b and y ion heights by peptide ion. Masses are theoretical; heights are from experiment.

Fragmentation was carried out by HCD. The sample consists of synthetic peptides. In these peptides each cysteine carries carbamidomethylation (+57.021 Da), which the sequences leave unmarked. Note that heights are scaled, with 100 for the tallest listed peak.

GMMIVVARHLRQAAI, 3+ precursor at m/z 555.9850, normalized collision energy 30
132.1019 4 y1
189.0692 13 b2
320.1097 13 b3
433.1938 3 b4
518.3121 6 y9^2
567.8464 22 y10^2
617.3806 100 y11^2
673.9226 75 y12^2
739.4428 85 y13^2
767.9265 4 b14^2

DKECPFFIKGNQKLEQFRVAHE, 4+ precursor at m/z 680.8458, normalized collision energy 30
148.0604 60 y1
244.1292 50 b2
285.1194 39 y2
356.1565 13 y3
373.1718 38 b3
443.7301 5 y7^2
455.2249 6 y4
462.6996 5 b7^2
519.2707 13 y13^3
533.2025 32 b4
561.9691 29 y14^3
564.7935 15 y9^2
569.2958 14 b14^3
599.6637 17 y15^3
611.3260 17 y5
612.3101 7 b15^3
628.8409 20 y10^2
630.2552 6 b5
648.6865 13 y16^3
692.8702 9 y11^2
697.7094 14 y17^3
730.0602 100 y18^3
732.8506 33 b12^2
749.8917 11 y12^2
758.3944 21 y6
778.4024 94 y13^2
783.4038 69 y19^3
796.8981 7 b13^2
812.7546 14 b20^3
826.4180 58 y20^3
842.4499 81 y14^2
853.4402 25 b14^2
858.4409 23 b21^3
886.4530 23 y7
898.9919 36 y15^2
924.3920 17 b7
972.5261 22 y16^2
1015.4955 22 y8
1037.4761 17 b8
1046.0603 8 y17^2
1094.5867 28 y18^2
1128.5796 19 y9

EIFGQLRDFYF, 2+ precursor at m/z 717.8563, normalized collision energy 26
166.0863 52 y1
243.1339 50 b2
329.1496 52 y2
390.2024 6 b3
447.2238 2 b4
476.2180 2 y3
480.2509 4 b8^2
494.7480 1 y7^2
523.2587 1 y8^2
553.7851 9 b9^2
575.2824 5 b5
596.7929 27 y9^2
635.3168 10 b10^2
688.3665 2 b6
747.3461 27 y5
844.4676 10 b7
860.4301 32 y6
959.4945 11 b8
988.4887 15 y7
1045.5101 64 y8
1106.5629 66 b9
1192.5786 100 y9
1269.6262 27 b10

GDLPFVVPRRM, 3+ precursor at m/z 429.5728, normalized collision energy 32
150.0583 1 y1
173.0557 4 b2
280.1603 1 y4^2
286.1397 1 b3
306.1594 1 y2
329.6945 1 y5^2
379.2287 8 y6^2
452.7629 30 y7^2
501.2893 100 y8^2
557.8313 11 y9^2
559.3133 3 y4
658.3817 1 y5
757.4501 3 y6
904.5186 3 y7

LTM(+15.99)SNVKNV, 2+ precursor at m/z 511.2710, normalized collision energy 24
118.0863 10 y1
215.1390 64 b2
232.1292 51 y2
360.2242 42 y3
362.1744 10 b3
395.7100 10 b7^2
404.2051 47 y7^2
449.2065 6 b4
452.7315 55 b8^2
454.7289 71 y8^2
459.2926 14 y4
563.2494 10 b5
573.3355 13 y5
660.3675 56 y6
662.3178 44 b6
790.4128 31 b7
807.4029 100 y7
904.4557 17 b8
908.4506 30 y8

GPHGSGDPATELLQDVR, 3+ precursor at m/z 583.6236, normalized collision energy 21
175.1190 12 y1
259.1401 4 y4^2
274.1874 20 y2
315.6821 13 y5^2
353.1512 14 b8^2
372.2242 10 y6^2
388.6697 33 b9^2
389.2143 27 y3
436.7455 5 y7^2
439.1936 32 b10^2
487.2693 28 y8^2
503.7149 78 b11^2
517.2729 99 y4
560.2569 96 b12^2
571.3142 9 y10^2
616.7990 40 b13^2
630.3569 100 y5
680.8282 11 b14^2
738.3417 11 b15^2
743.4410 40 y6
776.3322 33 b9
787.8759 7 b16^2
872.4836 25 y7
877.3799 11 b10
973.5313 23 y8
1006.4225 27 b11
1119.5065 9 b12

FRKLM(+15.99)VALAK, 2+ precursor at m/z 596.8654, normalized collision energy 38
147.1128 100 y1
218.1499 53 y2
304.1768 5 b2
331.2340 17 y3
396.2335 3 b6^2
402.2711 6 y4
431.7520 17 b7^2
432.2718 6 b3
488.2940 4 b8^2
545.3558 5 b4
692.3912 7 b5
862.4968 14 b7
975.5808 8 b8
1046.6179 5 b9

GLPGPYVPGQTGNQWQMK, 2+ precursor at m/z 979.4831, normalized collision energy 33
147.1128 2 y1
278.1533 5 y2
406.2119 2 y3
585.3031 2 b6
592.2912 5 y4
637.8010 6 y11^2
684.3715 8 b7
687.3351 4 y12^2
720.3497 2 y5
834.3927 4 y6
891.4141 7 y7
894.4303 14 y16^2
992.4619 6 y8
1177.5419 4 y10
1274.5946 100 y11
1373.6631 6 y12